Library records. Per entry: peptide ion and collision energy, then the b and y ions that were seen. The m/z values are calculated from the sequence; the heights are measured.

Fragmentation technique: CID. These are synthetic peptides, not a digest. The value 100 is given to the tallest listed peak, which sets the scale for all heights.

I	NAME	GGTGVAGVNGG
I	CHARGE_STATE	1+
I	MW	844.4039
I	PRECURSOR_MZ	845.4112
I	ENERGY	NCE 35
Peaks
247.104 <2.6> = y3+
273.119 <0.3> = b4+
346.172 <2.4> = y4+
372.188 <2.5> = b5+
403.194 <18.1> = y5+
443.225 <18.0> = b6+
474.231 <82.5> = y6+
500.246 <14.8> = b7+
573.299 <9.4> = y7+
599.315 <100.0> = b8+
630.321 <21.1> = y8+
713.358 <78.3> = b9+
731.368 <20.0> = y9+
770.379 <53.0> = b10+
788.390 <2.1> = y10+

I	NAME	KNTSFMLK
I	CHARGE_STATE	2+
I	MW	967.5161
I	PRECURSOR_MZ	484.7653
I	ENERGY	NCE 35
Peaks
147.113 <4.7> = y1+
216.116 <0.6> = b4++
243.145 <2.9> = b2+
260.197 <5.6> = y2+
313.173 <0.2> = y5++
344.193 <0.7> = b3+
355.171 <2.6> = b6++
391.237 <3.2> = y3+
411.713 <3.0> = b7++
420.718 <1.0> = y7++
431.225 <20.3> = b4+
538.306 <3.0> = y4+
578.293 <1.6> = b5+
625.338 <7.3> = y5+
709.334 <11.0> = b6+
726.385 <29.5> = y6+
822.418 <25.9> = b7+
840.428 <100.0> = y7+

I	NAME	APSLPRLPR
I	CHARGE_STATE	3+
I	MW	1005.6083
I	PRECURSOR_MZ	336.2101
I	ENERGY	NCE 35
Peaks
136.589 <0.1> = y2++
169.097 <10.1> = b2+
175.119 <0.2> = y1+
193.132 <0.1> = y3++
256.129 <0.3> = b3+
271.182 <0.1> = y4++
272.172 <0.2> = y2+
319.708 <4.3> = y5++
369.213 <0.2> = b4+
376.250 <2.0> = y6++
385.256 <0.2> = y3+
416.756 <0.1> = b8++
419.767 <100.0> = y7++
466.266 <0.1> = b5+
468.293 <54.6> = y8++
541.357 <0.1> = y4+
622.367 <0.1> = b6+
638.410 <0.1> = y5+

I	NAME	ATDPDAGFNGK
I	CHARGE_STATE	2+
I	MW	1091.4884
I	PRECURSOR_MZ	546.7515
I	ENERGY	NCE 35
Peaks
173.092 <7.4> = b2+
204.134 <2.1> = y2+
288.119 <20.9> = b3+
318.177 <4.8> = y3+
354.669 <0.9> = y7++
385.172 <1.3> = b4+
403.196 <41.4> = y8++
460.709 <82.6> = y9++
465.246 <4.5> = y4+
500.199 <4.1> = b5+
511.233 <4.6> = y10++
522.267 <14.6> = y5+
571.236 <9.4> = b6+
593.304 <8.4> = y6+
628.257 <2.6> = b7+
708.331 <4.2> = y7+
775.326 <4.2> = b8+
805.384 <100.0> = y8+
889.369 <3.5> = b9+
920.411 <48.9> = y9+
946.390 <1.4> = b10+
1021.458 <0.2> = y10+